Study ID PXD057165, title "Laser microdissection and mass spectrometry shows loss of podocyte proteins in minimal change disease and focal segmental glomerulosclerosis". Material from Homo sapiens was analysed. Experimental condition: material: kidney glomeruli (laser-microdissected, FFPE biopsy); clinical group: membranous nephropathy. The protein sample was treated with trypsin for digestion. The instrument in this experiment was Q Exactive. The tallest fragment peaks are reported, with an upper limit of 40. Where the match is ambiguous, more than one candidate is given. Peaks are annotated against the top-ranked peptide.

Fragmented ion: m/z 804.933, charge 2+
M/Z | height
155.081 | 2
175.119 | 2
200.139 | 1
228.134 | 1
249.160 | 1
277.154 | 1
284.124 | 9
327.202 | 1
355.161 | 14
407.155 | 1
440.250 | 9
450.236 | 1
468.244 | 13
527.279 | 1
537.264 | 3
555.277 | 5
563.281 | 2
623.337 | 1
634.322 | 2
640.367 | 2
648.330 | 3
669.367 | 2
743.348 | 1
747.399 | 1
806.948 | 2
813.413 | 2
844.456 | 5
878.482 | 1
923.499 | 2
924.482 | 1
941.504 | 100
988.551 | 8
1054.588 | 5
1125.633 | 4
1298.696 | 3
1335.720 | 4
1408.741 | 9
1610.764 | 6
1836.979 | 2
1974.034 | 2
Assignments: 155.081 (internal PG), 284.124 (internal PGE), 355.161 (internal PGEA), 468.244 (internal PGEAL), 527.279 (a6+), 537.264 (b6-H2O+), 555.277 (b6+), 648.330 (y7+), 747.399 (y8+), 844.456 (y9+), 923.499 (y10-H2O+), 924.482 (y10-NH3+), 941.504 (y10+), 1054.588 (y11+), 1125.633 (y12+), 1408.741 (y15+)
Putative peptide: LSPGEALPPVSQAGTGK
How sure: 0.90
Other contenders: none found
Mods: none
Theoretical neutral mass: 1607.8519 Da
Backbone bonds with an ion: 7 of 16
Protein: Tensin-2 (TNS2, Q63HR2)
Position in protein: 940-956
Species: Homo sapiens
Neutral mass: 1607.851 Da
Order taken from the database: L1-S2, P3-E5, S11-K17